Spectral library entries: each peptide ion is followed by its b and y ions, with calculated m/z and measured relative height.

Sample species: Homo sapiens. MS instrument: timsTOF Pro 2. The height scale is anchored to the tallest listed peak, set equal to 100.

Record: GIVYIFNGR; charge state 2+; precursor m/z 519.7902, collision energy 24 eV
270.18(31)[b3]  346.18(18)[y3]  433.24(35)[b4]  493.25(56)[y4]  546.33(37)[b5]
606.34(62)[y5]  693.40(10)[b6]  769.40(100)[y6]  807.44(20)[b7]  868.47(51)[y7]

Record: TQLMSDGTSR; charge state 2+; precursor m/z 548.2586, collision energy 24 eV
230.11(38)[b2]  343.20(33)[b3]  474.24(27)[b4]  535.25(30)[y5]  622.28(39)[y6]
733.32(16)[b7]  753.32(27)[y7]  866.40(100)[y8]

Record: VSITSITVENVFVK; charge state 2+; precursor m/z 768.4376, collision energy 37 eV
393.25(77)[y3]  401.24(86)[b4]  488.27(65)[b5]  606.36(65)[y5]  735.40(43)[y6]
834.47(100)[y7]  935.52(75)[y8]  1135.64(54)[y10]  1236.68(56)[y11]  1349.77(68)[y12]

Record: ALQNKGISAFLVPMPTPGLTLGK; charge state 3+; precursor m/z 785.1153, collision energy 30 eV
515.79(100)[b10++]  555.32(40)[b5]  556.31(73)[y11++]  572.33(75)[b11++]  605.85(64)[y12++]
621.86(69)[b12++]  685.42(44)[y7]  784.44(76)[b15++]  883.49(45)[b17++]  883.50(55)[b9]
883.52(40)[y9]  1030.57(45)[b10]  1111.62(36)[y11]  1143.65(35)[b11]  1242.72(26)[b12]

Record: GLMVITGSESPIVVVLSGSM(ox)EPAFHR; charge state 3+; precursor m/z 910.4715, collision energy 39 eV
302.15(66)[b3]  312.18(33)[y2]  401.22(100)[b4]  459.25(47)[y3]  514.31(46)[b5]
615.35(45)[b6]  627.34(34)[y5]  672.37(42)[b7]  759.41(90)[b8]  877.97(45)[y16++]
903.41(32)[y7]  975.48(55)[b10]  986.00(36)[y18++]  1029.52(32)[y19++]  1047.47(38)[y9]
1058.03(40)[y20++]  1108.55(56)[y21++]  1134.50(55)[y10]  1165.10(90)[y22++]  1280.15(19)[y24++]
1346.65(28)[y12]

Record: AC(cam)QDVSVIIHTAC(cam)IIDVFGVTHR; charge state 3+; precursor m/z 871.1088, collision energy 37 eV
413.23(50)[y3]  475.16(39)[b4]  522.29(43)[y9++]  569.32(33)[y5]  574.23(35)[b5]
612.81(36)[b11++]  658.84(35)[y11++]  661.26(20)[b6]  716.38(61)[y6]  728.34(59)[b13++]
784.88(55)[b14++]  813.41(38)[y14++]  815.45(42)[y7]  841.42(56)[b15++]  869.96(33)[y15++]
873.41(29)[b8]  898.94(40)[b16++]  926.50(26)[y16++]  930.48(100)[y8]  948.47(44)[b17++]
976.03(25)[y17++]  1019.55(69)[y18++]  1022.01(54)[b18++]  1043.56(19)[y9]  1050.52(32)[b19++]
1069.08(38)[y19++]  1126.60(44)[y20++]  1156.65(18)[y10]  1190.63(67)[y21++]  1316.68(10)[y11]
1387.72(20)[y12]  1625.82(30)[y14]

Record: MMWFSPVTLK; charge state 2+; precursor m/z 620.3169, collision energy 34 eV
361.24(24)[y3]  449.17(32)[b3]  557.37(35)[y5]  644.40(91)[y6]  683.27(95)[b5]
791.47(100)[y7]  977.55(46)[y8]

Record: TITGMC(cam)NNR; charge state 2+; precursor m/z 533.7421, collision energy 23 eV
215.14(34)[b2]  316.19(58)[b3]  563.24(70)[y4]  694.28(50)[y5]  751.30(33)[y6]
852.35(100)[y7]

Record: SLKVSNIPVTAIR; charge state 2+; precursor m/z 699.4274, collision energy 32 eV
428.29(73)[b4]  515.32(65)[b5]  629.36(78)[b6]  656.41(93)[y6]  742.45(72)[b7]
769.49(44)[y7]  883.54(51)[y8]  938.57(38)[b9]  970.57(100)[y9]  1069.64(38)[y10]

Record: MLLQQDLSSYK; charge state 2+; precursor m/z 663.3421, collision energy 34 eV
245.13(93)[b2]  358.22(50)[b3]  397.21(92)[y3]  484.24(90)[y4]  486.27(57)[b4]
597.32(84)[y5]  712.35(96)[y6]  729.36(18)[b6]  840.41(89)[y7]  842.44(47)[b7]
929.48(48)[b8]  968.47(100)[y8]  1081.55(74)[y9]

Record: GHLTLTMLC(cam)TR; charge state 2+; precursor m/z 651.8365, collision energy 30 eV
276.17(68)[y2]  308.17(66)[b3]  522.30(38)[b5]  549.28(31)[y4]  623.35(63)[b6]
680.32(35)[y5]  754.39(34)[b7]  781.37(68)[y6]  867.48(29)[b8]  894.45(45)[y7]
995.50(100)[y8]  1108.59(30)[y9]